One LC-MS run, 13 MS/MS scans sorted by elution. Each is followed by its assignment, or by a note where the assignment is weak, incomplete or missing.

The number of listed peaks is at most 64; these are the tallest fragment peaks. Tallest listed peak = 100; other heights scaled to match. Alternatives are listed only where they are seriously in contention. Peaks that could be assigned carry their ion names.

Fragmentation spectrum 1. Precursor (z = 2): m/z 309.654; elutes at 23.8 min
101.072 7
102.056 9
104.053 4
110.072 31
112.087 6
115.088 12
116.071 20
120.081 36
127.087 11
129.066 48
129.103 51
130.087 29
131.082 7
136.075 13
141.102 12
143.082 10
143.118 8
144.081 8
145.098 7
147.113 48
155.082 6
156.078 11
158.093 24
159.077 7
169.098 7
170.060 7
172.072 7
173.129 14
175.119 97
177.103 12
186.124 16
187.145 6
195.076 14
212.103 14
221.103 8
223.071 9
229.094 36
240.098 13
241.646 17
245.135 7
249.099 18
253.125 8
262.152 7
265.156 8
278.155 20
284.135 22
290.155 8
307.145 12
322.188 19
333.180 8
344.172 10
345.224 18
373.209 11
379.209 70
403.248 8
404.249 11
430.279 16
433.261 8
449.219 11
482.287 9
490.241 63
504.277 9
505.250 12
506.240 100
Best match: unknown

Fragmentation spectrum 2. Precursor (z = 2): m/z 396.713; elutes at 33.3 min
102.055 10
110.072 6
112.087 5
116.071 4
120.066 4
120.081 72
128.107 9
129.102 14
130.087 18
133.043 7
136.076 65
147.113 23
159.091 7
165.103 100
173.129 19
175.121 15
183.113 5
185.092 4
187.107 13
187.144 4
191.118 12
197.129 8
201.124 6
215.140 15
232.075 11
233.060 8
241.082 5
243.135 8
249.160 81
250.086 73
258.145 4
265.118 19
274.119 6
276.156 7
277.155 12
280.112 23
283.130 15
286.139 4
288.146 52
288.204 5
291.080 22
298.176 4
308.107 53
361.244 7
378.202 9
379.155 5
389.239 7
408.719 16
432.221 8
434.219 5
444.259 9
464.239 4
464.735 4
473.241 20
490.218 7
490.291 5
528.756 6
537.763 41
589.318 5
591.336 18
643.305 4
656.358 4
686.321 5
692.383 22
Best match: no confident match

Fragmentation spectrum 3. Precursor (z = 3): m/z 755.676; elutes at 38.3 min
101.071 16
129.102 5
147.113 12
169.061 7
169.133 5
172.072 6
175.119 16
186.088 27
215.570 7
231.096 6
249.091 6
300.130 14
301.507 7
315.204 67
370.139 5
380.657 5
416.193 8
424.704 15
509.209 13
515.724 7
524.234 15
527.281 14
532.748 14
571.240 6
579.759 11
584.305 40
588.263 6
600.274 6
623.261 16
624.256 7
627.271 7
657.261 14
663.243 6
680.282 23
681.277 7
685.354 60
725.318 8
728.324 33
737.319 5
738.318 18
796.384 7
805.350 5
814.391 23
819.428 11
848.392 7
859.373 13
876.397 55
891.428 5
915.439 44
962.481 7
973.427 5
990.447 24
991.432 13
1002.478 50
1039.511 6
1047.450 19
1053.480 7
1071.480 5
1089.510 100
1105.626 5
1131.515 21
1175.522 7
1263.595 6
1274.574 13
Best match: unknown

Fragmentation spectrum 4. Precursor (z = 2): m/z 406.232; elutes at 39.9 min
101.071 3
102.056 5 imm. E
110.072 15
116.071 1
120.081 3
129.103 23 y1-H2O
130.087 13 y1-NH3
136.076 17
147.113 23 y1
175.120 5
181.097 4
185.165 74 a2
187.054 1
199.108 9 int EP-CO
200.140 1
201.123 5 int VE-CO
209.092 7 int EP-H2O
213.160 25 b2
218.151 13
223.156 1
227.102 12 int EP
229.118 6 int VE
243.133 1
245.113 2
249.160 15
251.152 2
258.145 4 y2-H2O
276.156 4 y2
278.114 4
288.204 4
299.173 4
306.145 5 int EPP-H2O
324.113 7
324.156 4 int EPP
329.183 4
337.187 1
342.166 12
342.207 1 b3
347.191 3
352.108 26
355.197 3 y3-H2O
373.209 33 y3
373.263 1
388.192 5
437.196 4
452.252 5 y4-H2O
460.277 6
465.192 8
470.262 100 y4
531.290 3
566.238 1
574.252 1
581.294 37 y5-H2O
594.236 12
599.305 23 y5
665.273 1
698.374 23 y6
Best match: IVEPPEK (95%)
Modifications: none
Matched intensity: 70%

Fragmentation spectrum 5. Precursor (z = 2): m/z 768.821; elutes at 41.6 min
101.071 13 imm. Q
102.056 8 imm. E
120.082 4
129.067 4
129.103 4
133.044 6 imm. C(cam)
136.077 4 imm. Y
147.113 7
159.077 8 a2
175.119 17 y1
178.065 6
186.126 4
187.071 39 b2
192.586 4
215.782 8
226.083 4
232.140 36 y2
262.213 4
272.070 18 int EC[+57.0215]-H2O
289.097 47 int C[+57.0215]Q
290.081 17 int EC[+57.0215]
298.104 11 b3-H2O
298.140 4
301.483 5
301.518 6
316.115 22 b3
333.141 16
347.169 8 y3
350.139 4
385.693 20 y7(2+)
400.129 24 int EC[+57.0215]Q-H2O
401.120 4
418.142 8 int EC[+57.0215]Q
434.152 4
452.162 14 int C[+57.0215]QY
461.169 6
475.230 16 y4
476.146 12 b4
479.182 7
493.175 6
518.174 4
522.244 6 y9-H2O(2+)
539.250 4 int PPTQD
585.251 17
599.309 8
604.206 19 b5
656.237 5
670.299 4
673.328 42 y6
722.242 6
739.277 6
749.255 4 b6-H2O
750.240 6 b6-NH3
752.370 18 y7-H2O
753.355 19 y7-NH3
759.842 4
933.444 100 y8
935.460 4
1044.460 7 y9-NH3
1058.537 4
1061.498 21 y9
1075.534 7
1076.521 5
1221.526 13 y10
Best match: GEEC[+57.0215]QYPPTQDGR (99%)
Modifications: carbamidomethylation on C4
Matched intensity: 77%

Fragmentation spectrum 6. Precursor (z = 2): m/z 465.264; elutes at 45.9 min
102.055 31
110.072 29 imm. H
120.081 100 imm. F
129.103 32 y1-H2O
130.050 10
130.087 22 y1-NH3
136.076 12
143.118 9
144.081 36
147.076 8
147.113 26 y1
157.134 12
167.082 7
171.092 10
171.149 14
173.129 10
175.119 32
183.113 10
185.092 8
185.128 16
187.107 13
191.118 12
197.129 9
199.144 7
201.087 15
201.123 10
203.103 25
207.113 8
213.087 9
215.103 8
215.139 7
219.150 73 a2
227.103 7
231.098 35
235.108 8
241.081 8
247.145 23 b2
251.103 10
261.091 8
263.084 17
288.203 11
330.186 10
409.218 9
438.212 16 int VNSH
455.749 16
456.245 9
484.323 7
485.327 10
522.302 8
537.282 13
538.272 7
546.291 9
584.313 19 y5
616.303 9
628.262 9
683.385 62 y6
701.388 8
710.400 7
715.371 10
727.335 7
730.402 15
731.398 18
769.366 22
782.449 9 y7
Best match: FVVNSHVK (70%); alternatively none of these (30%)

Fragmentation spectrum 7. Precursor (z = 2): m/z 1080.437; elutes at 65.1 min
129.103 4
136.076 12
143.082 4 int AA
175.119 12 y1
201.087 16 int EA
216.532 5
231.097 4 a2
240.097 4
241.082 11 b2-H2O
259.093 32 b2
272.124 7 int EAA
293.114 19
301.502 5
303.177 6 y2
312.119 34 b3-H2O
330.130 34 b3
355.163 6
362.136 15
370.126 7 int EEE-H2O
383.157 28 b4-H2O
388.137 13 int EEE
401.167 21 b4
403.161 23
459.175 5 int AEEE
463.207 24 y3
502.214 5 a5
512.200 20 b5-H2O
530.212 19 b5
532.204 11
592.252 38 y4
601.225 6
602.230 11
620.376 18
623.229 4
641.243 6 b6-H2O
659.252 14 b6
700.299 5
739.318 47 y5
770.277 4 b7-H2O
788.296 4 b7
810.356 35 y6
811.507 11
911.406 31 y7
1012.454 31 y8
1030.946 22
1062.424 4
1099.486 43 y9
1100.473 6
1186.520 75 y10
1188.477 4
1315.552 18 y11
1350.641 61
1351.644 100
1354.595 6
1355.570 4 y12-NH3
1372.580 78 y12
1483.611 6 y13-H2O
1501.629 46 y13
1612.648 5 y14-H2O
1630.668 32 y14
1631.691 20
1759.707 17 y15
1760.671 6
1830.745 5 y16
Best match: EEAAEEEGESSTTAFEC[+57.0215]QR (99%)
Modifications: carbamidomethylation on C17
Matched intensity: 68%

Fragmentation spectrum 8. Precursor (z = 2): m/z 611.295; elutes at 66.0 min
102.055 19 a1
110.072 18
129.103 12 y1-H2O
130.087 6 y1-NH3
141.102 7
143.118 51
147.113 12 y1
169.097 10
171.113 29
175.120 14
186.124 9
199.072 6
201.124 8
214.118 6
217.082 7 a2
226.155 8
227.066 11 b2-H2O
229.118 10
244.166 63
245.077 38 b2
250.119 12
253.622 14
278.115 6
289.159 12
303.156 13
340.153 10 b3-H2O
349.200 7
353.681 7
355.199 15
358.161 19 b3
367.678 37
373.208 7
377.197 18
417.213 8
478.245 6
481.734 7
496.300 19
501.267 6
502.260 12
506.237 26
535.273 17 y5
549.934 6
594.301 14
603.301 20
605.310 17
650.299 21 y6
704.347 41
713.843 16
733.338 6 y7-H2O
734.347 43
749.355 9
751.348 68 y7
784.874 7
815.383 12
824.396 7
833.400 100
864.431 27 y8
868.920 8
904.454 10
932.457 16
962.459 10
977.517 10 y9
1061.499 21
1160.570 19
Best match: EDLLTDGTTEK (99%)
Modifications: none
Matched intensity: 25%

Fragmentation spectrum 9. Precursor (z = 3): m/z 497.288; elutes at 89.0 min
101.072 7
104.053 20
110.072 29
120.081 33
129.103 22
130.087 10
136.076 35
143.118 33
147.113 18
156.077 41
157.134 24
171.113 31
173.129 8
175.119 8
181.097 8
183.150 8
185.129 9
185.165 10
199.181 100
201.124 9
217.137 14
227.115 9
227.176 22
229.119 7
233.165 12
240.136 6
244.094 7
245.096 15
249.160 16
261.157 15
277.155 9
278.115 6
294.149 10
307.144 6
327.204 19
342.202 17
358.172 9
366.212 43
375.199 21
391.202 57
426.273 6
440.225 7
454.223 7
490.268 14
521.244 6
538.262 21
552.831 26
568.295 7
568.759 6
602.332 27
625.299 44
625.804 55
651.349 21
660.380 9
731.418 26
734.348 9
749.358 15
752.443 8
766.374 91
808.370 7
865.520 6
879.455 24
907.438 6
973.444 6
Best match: no peptide assigned

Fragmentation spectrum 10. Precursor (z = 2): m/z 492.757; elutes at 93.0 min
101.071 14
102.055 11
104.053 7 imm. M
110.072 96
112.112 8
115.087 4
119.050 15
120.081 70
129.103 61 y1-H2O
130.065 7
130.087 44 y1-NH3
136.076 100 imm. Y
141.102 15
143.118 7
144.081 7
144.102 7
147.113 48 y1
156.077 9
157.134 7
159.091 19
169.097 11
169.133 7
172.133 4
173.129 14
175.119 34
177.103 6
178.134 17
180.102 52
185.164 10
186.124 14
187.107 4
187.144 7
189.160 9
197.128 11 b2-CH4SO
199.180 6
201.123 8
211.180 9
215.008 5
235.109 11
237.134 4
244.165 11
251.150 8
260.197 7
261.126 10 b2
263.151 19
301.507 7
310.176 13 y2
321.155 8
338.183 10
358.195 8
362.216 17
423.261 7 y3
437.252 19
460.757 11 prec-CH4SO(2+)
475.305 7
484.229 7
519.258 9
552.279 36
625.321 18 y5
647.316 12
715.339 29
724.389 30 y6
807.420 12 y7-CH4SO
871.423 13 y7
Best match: LM[+15.9949]VSDLYK (90%)
Modifications: oxidation on M2
Matched intensity: 34%

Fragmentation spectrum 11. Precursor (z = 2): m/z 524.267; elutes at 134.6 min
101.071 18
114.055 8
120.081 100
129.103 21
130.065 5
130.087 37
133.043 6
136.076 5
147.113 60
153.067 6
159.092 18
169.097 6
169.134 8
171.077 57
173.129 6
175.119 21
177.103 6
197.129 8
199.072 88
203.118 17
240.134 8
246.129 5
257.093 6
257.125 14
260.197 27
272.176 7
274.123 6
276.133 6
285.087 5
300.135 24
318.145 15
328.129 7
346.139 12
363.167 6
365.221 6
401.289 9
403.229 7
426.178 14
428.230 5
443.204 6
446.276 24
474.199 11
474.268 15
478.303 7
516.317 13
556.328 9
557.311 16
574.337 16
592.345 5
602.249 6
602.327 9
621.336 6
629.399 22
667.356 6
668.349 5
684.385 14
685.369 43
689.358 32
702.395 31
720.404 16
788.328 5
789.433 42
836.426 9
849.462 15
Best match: unassigned

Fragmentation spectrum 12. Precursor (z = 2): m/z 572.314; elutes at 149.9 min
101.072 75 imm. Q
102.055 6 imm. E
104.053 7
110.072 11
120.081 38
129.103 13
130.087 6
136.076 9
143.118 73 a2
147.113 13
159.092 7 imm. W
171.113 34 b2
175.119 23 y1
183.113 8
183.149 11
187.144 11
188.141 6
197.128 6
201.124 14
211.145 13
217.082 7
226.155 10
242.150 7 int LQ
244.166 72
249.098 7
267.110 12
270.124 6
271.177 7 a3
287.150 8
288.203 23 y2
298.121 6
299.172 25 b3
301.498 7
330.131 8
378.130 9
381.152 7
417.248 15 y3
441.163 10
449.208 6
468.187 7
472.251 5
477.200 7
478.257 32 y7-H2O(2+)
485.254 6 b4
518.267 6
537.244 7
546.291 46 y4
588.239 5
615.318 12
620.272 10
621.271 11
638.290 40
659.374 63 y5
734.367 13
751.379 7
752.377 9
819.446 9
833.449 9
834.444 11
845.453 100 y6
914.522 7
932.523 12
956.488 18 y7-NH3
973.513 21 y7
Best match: GLQWIEELR (98%)
Modifications: none
Matched intensity: 52%
Likely also present: EHNSLGIQVDDFIPK, charge 3, m/z 571.29; its peaks: 147.113 y1, 244.166 y2, 267.110 b2, 381.152 b3, 468.187 b4, 638.290 b6, 751.379 b7

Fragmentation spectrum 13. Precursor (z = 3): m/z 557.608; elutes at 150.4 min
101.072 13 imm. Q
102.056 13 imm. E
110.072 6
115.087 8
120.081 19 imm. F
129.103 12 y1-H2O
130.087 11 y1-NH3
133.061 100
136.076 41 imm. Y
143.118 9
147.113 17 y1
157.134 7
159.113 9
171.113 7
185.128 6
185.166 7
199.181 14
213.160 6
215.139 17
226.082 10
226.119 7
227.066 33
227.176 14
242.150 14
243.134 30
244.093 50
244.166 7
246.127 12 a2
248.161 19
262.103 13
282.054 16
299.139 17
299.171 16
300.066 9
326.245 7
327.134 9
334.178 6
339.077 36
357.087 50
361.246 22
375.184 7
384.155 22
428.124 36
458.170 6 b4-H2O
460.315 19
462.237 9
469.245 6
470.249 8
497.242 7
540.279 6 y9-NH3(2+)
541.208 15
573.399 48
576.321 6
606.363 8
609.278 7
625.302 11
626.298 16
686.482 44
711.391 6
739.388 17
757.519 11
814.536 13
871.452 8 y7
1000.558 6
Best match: C[+57.0215]LDSVPQTAIEYFK (60%); alternatively none of these (40%)

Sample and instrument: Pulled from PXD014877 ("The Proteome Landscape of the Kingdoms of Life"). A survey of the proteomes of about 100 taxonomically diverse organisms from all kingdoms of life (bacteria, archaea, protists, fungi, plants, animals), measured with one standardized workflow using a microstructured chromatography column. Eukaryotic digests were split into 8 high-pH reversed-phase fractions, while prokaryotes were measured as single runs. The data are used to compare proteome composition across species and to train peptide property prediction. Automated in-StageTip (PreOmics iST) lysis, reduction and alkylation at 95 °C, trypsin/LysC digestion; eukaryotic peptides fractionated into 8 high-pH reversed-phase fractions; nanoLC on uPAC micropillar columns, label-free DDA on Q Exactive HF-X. Sample details: organism: Gallus gallus; fraction: high-pH fraction 7. The proteins underwent trypsin digestion. Fragmentation method: HCD.